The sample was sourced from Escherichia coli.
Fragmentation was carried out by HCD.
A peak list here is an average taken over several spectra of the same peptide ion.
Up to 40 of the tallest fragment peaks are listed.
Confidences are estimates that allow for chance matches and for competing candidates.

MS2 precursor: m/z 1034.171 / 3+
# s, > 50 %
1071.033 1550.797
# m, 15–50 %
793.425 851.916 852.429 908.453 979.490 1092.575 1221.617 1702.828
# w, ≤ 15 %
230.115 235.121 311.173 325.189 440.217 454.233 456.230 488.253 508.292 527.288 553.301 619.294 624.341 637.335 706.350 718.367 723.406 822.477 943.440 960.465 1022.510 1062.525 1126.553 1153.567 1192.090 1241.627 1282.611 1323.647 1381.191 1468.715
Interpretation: MPLNYVNQPPMIPHSVEGYQVTTNTNR
Match probability: 90%
Not ruled out: nothing close
Modifications: none
Share of listed intensity explained: 45%
Backbone bonds with an ion: 11 of 26
Protein match: Periplasmic nitrate reductase, electron transfer subunit (napB, P0ABL3)
Location: 56-82
Identified fragments: 706.350 -> y_6; 1153.567 -> y_10; 1282.611 -> y_11; 1468.715 -> y_13; 1702.828 -> y_15; 851.916 -> y_15++; 908.453 -> y_16++; 1022.510 -> y_18++; 1071.033 -> y_19++; 1192.090 -> y_21++; 1241.627 -> y_22++; 456.230 -> b_4; 619.294 -> b_5; 718.367 -> b_6; 960.465 -> b_8; 1062.525 -> y_19-NH3++; 1126.553 -> y_20-NH3++; 943.440 -> b_8-NH3; 325.189 -> PLN internal; 488.253 -> PLNY internal; 852.429 -> y_15++ 13C